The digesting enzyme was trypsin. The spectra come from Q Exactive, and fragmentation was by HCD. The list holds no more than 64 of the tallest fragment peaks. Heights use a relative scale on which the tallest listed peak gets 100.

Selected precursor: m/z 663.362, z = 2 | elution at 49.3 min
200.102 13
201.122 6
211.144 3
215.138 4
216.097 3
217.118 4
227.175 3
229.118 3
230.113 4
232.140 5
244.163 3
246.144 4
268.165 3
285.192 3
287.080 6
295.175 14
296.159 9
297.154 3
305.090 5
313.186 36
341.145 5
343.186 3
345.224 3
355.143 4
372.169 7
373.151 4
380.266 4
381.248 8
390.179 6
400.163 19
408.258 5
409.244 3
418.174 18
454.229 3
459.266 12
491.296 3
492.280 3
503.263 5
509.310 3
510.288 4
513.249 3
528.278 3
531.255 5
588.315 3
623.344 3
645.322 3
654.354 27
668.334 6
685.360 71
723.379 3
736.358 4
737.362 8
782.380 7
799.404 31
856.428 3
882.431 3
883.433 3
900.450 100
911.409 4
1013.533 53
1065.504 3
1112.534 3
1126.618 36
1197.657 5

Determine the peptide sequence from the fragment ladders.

In neutral form, the 2+ precursor at m/z 663.362 has a mass of 1324.709 Da.

Reading the y ions from the C-terminus, with water plus a proton (19.018) as the start:
y2 232.140: +213.122 = perhaps G + R, or N + V (order unknown)
y3 345.224: +113.084 = L/I
y4 459.266: +114.042 = N
y6 685.360: +226.094 = perhaps E + P (order unknown)
y7 799.404: +114.044 = N
y8 900.450: +101.046 = T
y9 1013.533: +113.083 = L/I
y10 1126.618: +113.085 = L/I
y11 1197.657: +71.039 = A
Mass difference, last y ion to MH+: 128.06 = Q

Take a proton (1.007) as the start and read the b series from the N-terminus:
b2 200.102: +199.095 = perhaps A + Q (order unknown)
b3 313.186: +113.084 = L/I

These singly charged ions give only part of the sequence: QALLTN[226.094]NL[213.122]. Each L may be isoleucine.

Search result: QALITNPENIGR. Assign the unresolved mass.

PE accounts for the 226.094 gap (calc. 226.095).
GR accounts for the 213.122 gap (calc. 213.123).
Whole peptide: calculated 1324.710 Da, measured 1324.709.

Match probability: 99%
Explained peaks: b2 at 200.102; internal IT at 215.138; internal TN at 216.097; internal LI at 227.175; y2 at 232.140; a3 at 285.192; b3-18 at 295.175; b3-17 at 296.159; b3 at 313.186; internal NPE at 341.145; y6(2+) at 343.186; y3 at 345.224; b4-18 at 408.258; b4-17 at 409.244; internal PENI at 454.229; y4 at 459.266; b5-18 at 509.310; b5-17 at 510.288; b6-18 at 623.344; precursor-18(2+) at 654.354; y6-17 at 668.334; y6 at 685.360; y7-17 at 782.380; y7 at 799.404; y8-18 at 882.431; y8-18 M+1 at 883.433; y8 at 900.450; y9 at 1013.533; y10 at 1126.618; y11 at 1197.657